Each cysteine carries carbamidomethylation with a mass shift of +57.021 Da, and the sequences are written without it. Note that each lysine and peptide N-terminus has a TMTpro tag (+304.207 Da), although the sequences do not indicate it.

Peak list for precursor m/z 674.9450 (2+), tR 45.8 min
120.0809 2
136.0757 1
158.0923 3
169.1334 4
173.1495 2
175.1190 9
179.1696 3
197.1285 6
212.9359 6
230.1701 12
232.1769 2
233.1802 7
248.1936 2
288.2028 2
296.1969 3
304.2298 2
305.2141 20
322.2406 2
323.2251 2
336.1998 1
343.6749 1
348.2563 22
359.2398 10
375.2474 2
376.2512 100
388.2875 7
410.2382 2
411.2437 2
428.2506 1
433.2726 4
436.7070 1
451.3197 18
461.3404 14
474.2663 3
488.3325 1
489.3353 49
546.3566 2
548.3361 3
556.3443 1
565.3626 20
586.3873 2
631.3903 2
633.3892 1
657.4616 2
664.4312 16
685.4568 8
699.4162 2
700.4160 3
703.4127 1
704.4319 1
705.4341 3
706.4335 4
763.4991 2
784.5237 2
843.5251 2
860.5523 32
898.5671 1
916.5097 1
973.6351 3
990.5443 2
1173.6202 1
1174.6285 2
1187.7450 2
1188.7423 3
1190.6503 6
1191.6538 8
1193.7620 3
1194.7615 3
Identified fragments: 169.13 (int PV-CO); 197.13 (int PV); 296.20 (int PVV); 305.21 (cleaved tag); 348.26 (a1); 376.25 (b1); 410.24 (int PVVN); 451.32 (y1); 461.34 (a2); 489.34 (b2); 548.34 (y2-NH3); 565.36 (y2); 586.39 (b3); 657.46 (a4); 664.43 (y3); 685.46 (b4); 763.50 (y4); 784.52 (b5); 843.53 (y5-NH3); 860.55 (y5); 898.57 (b6); 973.64 (y6)
Peptide call: ALPVVNK
Match probability: 0.70
Alternative assignments: ALPVNVK, probability 0.05; none of these, probability 0.25
Two adjacent residues could be the other way round.

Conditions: Biological source: Rattus norvegicus. Brain proteomes of two parental rat strains and 29 HXB/BXH recombinant inbred strains were profiled by TMT-based proteomics to map genetic regulation of protein expression. Runs are fractions of pooled TMT-labelled samples, so individual strains are mixed within each run. Protein cleavage by trypsin. Spectra were recorded on Orbitrap Fusion using HCD fragmentation.